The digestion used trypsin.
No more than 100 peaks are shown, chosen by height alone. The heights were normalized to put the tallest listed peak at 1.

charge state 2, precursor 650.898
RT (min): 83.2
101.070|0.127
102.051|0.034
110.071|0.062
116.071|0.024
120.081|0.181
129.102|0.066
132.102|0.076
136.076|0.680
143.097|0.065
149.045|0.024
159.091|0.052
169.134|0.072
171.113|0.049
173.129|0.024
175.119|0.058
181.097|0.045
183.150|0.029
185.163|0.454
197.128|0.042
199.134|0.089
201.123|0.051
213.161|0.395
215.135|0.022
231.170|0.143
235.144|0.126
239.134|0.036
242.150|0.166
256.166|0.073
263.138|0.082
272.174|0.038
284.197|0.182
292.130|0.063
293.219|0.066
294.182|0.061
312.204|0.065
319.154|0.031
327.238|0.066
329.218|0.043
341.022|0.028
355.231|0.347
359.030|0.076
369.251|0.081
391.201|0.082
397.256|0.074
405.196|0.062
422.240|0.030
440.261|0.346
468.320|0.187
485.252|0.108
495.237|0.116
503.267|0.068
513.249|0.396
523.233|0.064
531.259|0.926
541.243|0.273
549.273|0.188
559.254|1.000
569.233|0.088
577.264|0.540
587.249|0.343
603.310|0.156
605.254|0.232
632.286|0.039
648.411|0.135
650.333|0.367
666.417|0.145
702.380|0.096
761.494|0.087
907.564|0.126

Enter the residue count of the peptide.
Number of residues: 12.

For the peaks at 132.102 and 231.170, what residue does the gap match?
Gap of 99.068 observed, consistent with residue mass 99.068 for valine (V).

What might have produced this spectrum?
IVAALPTIQYVL
Probability correct: 0.99

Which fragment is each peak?
imm Q 101.070 | y1 132.102 | imm Y 136.076 | a2 185.163 | b2 213.161 | y2 231.170 | internal VAA 242.150 | internal AAL 256.166 | b3 284.197 | a4 327.238 | b4 355.231 | internal QYV 391.201 | b5 468.320 | internal PTIQY 603.310 | b7-H2O 648.411 | b7 666.417 | internal PTIQYV 702.380 | b8-H2O 761.494 | b9 907.564

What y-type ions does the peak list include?
y1 and y2.

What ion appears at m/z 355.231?
m/z 355.231 is b4: the first 4 residues (IVAA), charge 1+.